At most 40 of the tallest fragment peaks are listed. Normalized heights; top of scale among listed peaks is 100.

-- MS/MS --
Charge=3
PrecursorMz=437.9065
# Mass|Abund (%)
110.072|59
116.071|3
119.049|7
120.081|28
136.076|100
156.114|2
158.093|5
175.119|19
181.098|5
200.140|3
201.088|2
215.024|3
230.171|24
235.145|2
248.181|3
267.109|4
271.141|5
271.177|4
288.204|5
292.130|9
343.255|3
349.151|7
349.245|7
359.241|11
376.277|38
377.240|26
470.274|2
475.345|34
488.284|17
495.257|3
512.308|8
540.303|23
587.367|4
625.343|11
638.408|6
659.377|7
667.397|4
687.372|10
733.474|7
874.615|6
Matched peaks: 175.119 -> y1 +R, 288.204 -> y2 +L, 359.241 -> y3 +A, 488.284 -> y4 +E, 625.343 -> y5 +H, 377.240 -> b1 +(tmt)-F, 540.303 -> b2 +Y, 687.372 -> b3 +F, 158.093 -> y1-NH3, 271.177 -> y2-NH3, 470.274 -> y4-H2O, 349.245 -> a1, 512.308 -> a2, 659.377 -> a3, 201.088 -> EA internal, 267.109 -> HE internal, 110.072 -> imm H, 120.081 -> imm F, 136.076 -> imm Y, 230.171 -> whole tag
Match: (tmt)-FYFHEALR (confidence 99%)
Chemical formula: C61[13C]4H91N14[15N]O14 | Theoretical neutral mass: 1310.6974 Da | Cleavages seen: 7 of 7 | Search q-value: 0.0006 | Protein: Telomeric repeat-binding factor 2 (TERF2, Q15554) | Protein's organism: Homo sapiens | Observed mass: 1310.698 Da | Residues the ladder does not order: none

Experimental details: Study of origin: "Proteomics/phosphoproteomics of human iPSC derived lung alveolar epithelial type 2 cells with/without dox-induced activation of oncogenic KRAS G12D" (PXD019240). The sample was sourced from Homo sapiens. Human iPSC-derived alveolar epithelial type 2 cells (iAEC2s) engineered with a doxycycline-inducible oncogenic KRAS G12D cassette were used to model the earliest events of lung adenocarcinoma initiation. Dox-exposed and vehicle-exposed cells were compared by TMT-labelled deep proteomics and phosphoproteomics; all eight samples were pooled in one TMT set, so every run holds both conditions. Sample details: strain: iPSC line with NKX2-1 GFP and SFTPC tdTomato reporters; material: iPSC-derived alveolar epithelial type 2 cells; genotype: doxycycline-inducible KRAS G12D in AAVS1; extract: whole proteome; tmt mix: doxycycline vs vehicle. Proteolytic enzyme: trypsin. Measurements were performed with Q Exactive HF-X as the instrument. Peaks come from MaxQuant's processed lists, in which most multiply charged fragments are given as 1+.